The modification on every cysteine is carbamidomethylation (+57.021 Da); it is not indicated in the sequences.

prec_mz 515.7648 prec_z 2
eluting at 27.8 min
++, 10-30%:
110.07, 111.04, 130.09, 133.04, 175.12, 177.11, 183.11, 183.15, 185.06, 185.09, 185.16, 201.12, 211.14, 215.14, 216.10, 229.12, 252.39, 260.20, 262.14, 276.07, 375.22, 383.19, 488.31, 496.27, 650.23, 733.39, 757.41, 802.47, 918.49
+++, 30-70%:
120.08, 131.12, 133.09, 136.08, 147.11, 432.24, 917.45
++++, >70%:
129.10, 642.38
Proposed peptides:
1) ICDPIGLDK (high, 99%)
Modified residues: only the fixed ones | Monoisotopic mass: 1029.5165 Da | Precursor error: -1.4 ppm | Share of listed intensity explained: 42% | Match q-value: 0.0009 | Neutral mass: 1029.515 Da | Residues the ladder does not order: I1-C2, P4-I5, G6-L7
Fragment annotation:
ion	m/z
y6	642.38
y1-H2O	129.10
y1	147.11
y4	432.24
y7	757.41
internal DPIG	383.19
y1-NH3	130.09
C(cam) immonium	133.04
internal PIGLD	496.27
y2	262.14

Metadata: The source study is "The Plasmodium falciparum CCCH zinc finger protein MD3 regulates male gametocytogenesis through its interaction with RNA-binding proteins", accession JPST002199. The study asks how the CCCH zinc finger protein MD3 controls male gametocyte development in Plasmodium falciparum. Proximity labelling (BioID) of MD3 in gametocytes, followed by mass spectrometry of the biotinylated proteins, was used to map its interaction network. Conditions of this sample: organism: Plasmodium falciparum. Digestion protease: trypsin. For these spectra the fragmentation method was HCD.